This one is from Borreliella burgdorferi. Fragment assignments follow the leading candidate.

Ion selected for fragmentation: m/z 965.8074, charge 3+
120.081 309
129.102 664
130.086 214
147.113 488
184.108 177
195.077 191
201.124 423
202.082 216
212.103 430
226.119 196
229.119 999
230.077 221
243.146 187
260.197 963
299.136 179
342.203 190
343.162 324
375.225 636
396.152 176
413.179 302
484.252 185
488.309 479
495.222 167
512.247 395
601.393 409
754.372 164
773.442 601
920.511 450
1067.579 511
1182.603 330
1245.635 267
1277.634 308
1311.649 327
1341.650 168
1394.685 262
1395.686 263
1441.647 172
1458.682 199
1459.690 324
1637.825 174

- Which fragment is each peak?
  147.113 [y1 +K], 260.197 [y2 +L], 375.225 [y3 +D], 488.309 [y4 +I], 601.393 [y5 +I], 773.442 [y7 +GD], 920.511 [y8 +F], 1067.579 [y9 +F], 1182.603 [y10 +D], 1311.649 [y11 +E], 1458.682 [y12 +M(+15.99)], 229.119 [b2 +ID], 343.162 [b3 +N], 129.102 [y1-H2O], 130.086 [y1-NH3], 1394.685 [y12-CH4SO], 1441.647 [y12-NH3], 201.124 [a2], 184.108 [internal NP-CO], 202.082 [internal NS], 212.103 [internal NP], 230.077 [internal DN], 243.146 [internal NK], 299.136 [internal PNS], 342.203 [internal VLE], 413.179 [internal NPNS], 512.247 [internal PNSNV], 120.081 [imm. F], 1395.686 [y12-CH4SO iso1], 1459.690 [y12 iso1]

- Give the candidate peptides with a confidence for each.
  IDNPNSNVLEVNKM(+15.99)EDFFGDIIDLK
Est. probability: 99%

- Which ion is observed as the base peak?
  The peak at m/z 229.119 is b2: the first 2 residues (ID), charge 1+.

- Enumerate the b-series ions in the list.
  b2 and b3.

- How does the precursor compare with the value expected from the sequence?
  The calculated m/z comes out at 965.8075, for an error of -0.1 ppm.

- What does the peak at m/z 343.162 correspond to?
  The annotation at m/z 343.162 is b3, which stands for the first 3 residues (IDN), charge 1+.